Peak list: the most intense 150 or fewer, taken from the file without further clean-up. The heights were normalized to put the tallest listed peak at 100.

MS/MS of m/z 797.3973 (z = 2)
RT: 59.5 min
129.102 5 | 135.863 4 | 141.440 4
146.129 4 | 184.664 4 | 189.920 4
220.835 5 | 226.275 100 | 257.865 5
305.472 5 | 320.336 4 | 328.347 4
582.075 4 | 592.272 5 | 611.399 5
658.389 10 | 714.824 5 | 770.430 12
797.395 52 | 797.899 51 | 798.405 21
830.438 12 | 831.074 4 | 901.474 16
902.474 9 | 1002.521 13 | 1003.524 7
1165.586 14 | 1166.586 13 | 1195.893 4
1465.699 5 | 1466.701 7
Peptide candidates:
  KGNEYTAGDVEAALR, highly likely
Chemical formula: C67H108N20O25
Calculated mass: 1592.7794 Da
Precursor mass error: +0.4 ppm
Intensity explained: 56%
Bond coverage: 6 of 14
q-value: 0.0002
Precursor neutral mass: 1592.780 Da
Order not fixed by the main ion series: G2-E4, G8-D9, V10-R15
Fragment matches: 592.27 b5, 658.39 y6, 797.40 precursor²⁺, 797.90 precursor²⁺ 13C, 798.41 precursor²⁺ 13C2, 830.44 y8, 901.47 y9, 902.47 y9 13C, 1002.52 y10, 1003.52 y10 13C, 1165.59 y11, 1166.59 y11 13C, 1465.70 y14, 1466.70 y14 13C

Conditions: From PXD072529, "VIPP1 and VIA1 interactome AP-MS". Species listed for the study: Synechocystis sp. PCC 6803 and Chlamydomonas reinhardtii. Digest: trypsin. Fragmentation technique: HCD.